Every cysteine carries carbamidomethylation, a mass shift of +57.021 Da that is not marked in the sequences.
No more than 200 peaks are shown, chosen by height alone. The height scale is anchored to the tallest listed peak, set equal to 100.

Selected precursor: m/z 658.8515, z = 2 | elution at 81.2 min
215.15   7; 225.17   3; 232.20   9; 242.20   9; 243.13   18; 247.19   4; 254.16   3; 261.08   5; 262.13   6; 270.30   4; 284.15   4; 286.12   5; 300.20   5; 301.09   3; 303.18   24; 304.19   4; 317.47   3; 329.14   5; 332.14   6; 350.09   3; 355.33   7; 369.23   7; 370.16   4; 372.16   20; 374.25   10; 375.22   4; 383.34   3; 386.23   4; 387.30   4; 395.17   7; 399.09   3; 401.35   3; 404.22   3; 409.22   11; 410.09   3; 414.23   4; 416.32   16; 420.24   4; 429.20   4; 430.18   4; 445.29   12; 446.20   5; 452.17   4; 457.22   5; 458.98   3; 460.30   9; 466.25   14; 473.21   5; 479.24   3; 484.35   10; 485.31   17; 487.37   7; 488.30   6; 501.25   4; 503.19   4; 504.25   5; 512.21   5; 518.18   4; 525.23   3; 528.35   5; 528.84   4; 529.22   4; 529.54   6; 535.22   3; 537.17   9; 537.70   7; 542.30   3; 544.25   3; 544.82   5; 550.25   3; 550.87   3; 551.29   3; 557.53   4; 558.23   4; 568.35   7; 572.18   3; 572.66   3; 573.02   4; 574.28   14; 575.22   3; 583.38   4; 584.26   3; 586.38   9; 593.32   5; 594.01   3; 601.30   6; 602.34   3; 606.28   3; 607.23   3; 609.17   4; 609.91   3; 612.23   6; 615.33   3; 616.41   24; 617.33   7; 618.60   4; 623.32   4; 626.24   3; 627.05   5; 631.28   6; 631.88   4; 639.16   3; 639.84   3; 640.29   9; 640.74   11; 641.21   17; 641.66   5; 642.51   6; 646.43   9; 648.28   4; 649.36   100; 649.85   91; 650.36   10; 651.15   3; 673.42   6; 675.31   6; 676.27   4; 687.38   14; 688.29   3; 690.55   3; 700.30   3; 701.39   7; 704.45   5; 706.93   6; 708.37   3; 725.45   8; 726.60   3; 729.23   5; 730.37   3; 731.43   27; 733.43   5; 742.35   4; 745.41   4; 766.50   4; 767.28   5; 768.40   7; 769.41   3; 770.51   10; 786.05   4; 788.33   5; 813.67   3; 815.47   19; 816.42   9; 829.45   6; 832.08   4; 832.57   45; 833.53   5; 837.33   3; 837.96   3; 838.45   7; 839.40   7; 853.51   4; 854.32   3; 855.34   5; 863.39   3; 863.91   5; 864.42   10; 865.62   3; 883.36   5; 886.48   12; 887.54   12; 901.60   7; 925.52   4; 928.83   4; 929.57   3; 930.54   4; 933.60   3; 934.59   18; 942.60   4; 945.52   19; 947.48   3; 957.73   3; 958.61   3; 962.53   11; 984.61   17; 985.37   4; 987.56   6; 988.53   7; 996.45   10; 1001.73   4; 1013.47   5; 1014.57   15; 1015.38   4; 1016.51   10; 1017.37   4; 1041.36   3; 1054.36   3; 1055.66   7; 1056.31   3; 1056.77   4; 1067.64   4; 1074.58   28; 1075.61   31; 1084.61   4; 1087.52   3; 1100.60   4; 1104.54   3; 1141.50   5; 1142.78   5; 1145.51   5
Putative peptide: LEELTDSLIQR
Probability correct: 99%
Modifications: none
Precursor mass error: -7.5 ppm
Matched intensity: 29%
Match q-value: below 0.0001
Protein match: Uncharacterized protein (AB1Y20_008912, A0AB34K312)
Taxon: Prymnesium parvum
Measured neutral mass: 1315.688 Da
Order not fixed by the main ion series: L1-E2, S7-L8, Q10-R11
Peaks accounted for: 215.15 (a2), 225.17 (b2-18), 243.13 (b2), 303.18 (y2), 372.16 (b3), 416.32 (y3), 485.31 (b4), 568.35 (b5-18), 586.38 (b5), 616.41 (y5), 617.33 (y5 isotope), 649.36 (p-18^2), 701.39 (b6), 731.43 (y6), 815.47 (y7-17), 816.42 (y7-17 isotope), 832.57 (y7), 833.53 (y7 isotope), 945.52 (y8), 1014.57 (b9), 1015.38 (b9 isotope), 1074.58 (y9)

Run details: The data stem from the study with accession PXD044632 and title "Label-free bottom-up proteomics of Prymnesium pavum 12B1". The sample was prepared from Prymnesium parvum. The sample: strain: 12B1; material: lyophilized cell pellet; extract: tryptic peptides (urea/SDS lysate). The digest was prepared with trypsin. Note that the data were acquired on Orbitrap Fusion with CID fragmentation. Low-resolution MS/MS; allow 0.5 m/z on fragment masses.